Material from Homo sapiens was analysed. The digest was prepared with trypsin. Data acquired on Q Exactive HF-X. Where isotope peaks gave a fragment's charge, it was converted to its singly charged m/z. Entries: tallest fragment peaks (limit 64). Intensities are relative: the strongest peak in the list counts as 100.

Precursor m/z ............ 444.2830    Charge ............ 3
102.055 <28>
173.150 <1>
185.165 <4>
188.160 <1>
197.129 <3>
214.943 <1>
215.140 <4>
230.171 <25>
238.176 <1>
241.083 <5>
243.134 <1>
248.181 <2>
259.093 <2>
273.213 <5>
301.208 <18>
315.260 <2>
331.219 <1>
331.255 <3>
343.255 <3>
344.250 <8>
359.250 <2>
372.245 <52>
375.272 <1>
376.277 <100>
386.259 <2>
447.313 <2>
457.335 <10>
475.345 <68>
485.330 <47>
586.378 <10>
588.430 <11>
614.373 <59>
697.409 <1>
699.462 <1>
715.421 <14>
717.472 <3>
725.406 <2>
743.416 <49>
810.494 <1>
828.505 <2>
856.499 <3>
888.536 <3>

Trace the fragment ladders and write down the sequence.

Precursor m/z 444.2830, charge 3+, neutral mass 1329.827 Da.

Here is the y series, read from the C-terminus and starting from water plus a proton (19.018):
y1 376.277: +357.259 = K(+229.16)
y2 475.345: +99.068 = V
y3 588.430: +113.085 = L/I
y4 717.472: +129.042 = E
Beyond the last y ion, up to the whole peptide (MH+): 613.36 = residues left unassigned

Take a proton (1.007) as the start and read the b series from the N-terminus:
b1 301.208: +300.201 = A with the terminal +229.16
b2 372.245: +71.037 = A
b3 485.330: +113.085 = L/I
b4 614.373: +129.043 = E
b5 743.416: +129.043 = E
b6 856.499: +113.083 = L/I
Delta (MH+ - H2O - last b): 456.32 = a gap that may be K(+229.16) + V (this step gives no order)

The peptide assignment is [+229.1629]-AALEELVK[+229.1629], for which the calculated mass is 1329.827 Da. Caveat: nothing in these steps tells L from I.

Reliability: firm
Annotated peaks:
376.277: y1
475.345: y2
614.373: b4
372.245: b2
743.416: b5
485.330: b3
102.055: immonium E
230.171: intact tag
301.208: b1
715.421: a5
588.430: y3
586.378: a4
457.335: a3
344.250: a2
273.213: a1
241.083: int EE-H2O
215.140: int LE-CO
856.499: b6
717.472: y4
259.093: int EE
359.250: y1-NH3
828.505: y5-H2O
725.406: b5-H2O
699.462: y4-H2O
243.134: int LE
238.176: y2++